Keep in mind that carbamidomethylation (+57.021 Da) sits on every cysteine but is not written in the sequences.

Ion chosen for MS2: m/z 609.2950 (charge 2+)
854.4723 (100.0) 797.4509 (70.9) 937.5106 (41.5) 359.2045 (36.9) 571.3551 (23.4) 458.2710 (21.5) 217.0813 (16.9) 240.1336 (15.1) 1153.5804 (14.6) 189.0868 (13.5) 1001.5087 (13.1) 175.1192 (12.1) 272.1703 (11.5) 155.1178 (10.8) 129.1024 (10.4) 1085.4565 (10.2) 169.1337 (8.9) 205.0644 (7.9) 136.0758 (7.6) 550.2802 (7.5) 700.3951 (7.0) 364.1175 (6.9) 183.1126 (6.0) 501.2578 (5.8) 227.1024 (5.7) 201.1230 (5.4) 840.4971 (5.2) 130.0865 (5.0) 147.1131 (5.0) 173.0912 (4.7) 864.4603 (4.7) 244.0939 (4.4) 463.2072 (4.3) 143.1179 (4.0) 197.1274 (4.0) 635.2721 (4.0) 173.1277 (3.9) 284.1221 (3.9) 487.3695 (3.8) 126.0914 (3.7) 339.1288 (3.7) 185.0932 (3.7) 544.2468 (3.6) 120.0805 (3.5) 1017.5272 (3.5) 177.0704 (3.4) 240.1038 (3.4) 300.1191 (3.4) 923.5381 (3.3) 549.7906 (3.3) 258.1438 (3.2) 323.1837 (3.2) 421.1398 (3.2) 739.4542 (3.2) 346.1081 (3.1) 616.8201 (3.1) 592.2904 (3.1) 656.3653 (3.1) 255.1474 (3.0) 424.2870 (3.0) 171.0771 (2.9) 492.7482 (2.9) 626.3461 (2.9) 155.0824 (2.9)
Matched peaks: y1 +R (175.1192), y2 +P (272.1703), y3 +S (359.2045), y4 +V (458.2710), y5 +L (571.3551), y6 +E (700.3951), y7 +P (797.4509), y8 +G (854.4723), y9 +M[Oxidation] (1001.5087), y9^2+ (501.2578), b2 +SE (217.0813), b3 +M[Oxidation] (364.1175), b4 +G (421.1398), y2-NH3 (255.1474), y9-CH4SO (937.5106), y9-NH3^2+ (492.7482), b3-CH4SO (300.1191), b3-H2O (346.1081), a2 (189.0868), GP internal (155.0824), M[Oxidation]G-CO internal (177.0704), SP internal (185.0932), M[Oxidation]G internal (205.0644), PE internal (227.1024), GPE internal (284.1221)
Putative peptide: SEM[Oxidation]GPELVSPR
Confidence in the match: 99%
Competing matches: none found
Modified residues: oxidation on M3 | Molecular formula: C50H84N14O19S | Precursor mass error: -0.3 ppm | Bonds covered: 9 of 10 | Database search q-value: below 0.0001 | Species: Homo sapiens | Neutral mass: 1216.575 Da | Residues whose order the peaks leave open: S1-E2

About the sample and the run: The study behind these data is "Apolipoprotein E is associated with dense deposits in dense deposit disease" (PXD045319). Biological source: Homo sapiens. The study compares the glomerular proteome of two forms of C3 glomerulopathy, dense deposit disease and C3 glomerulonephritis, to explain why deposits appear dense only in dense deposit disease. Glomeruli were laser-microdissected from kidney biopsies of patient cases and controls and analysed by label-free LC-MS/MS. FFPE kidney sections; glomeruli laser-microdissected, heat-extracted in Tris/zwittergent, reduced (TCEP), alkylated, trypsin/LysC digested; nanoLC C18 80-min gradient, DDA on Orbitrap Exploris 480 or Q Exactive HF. Digestion: trypsin.